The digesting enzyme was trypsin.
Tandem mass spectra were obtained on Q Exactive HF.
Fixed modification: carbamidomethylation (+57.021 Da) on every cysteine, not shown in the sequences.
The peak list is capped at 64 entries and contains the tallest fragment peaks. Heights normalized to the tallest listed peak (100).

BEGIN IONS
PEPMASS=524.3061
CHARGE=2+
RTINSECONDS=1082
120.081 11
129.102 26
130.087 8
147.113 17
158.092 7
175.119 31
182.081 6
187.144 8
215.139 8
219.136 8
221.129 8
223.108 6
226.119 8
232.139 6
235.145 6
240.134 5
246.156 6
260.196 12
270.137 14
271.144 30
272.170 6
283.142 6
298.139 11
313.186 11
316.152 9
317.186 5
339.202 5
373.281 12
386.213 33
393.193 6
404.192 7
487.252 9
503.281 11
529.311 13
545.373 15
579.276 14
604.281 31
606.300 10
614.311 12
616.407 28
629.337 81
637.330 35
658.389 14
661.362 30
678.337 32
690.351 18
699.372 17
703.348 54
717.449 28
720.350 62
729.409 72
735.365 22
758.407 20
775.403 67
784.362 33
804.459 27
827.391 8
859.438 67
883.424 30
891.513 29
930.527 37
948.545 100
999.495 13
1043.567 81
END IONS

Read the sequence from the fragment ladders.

The precursor at m/z 524.3061 with charge 2+ has a neutral mass of 1046.598 Da.

Here is the y series, read from the C-terminus and starting from water plus a proton (19.018):
y1 147.113: +128.095 = K
y2 260.196: +113.083 = L/I
y3 373.281: +113.085 = L/I
y5 545.373: +172.092 = a gap consistent with A + T
y6 616.407: +71.034 = A
y7 717.449: +101.042 = T
y9 891.513: +174.064 = a gap consistent with S + S
y10 948.545: +57.032 = G
Difference between MH+ and the last y ion: 99.06 = V

Together the steps give VG[gap 174.064]TA[gap 172.092]LLK, with each open stretch written as its mass. Leu and Ile weigh the same, so both are written L.

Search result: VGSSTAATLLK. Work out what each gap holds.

The gap of 174.064 is SS, calculated 174.064.
The gap of 172.092 is AT, calculated 172.085.
Peptide mass: 1046.597 Da (calculated).

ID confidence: 0.99
Peak identities: a2 129.102; y1-NH3 130.087; y1 147.113; b3-H2O 226.119; y2 260.196; y3 373.281; y5 545.373; y6 616.407; y7 717.449; y9 891.513; y10-H2O 930.527; y10 948.545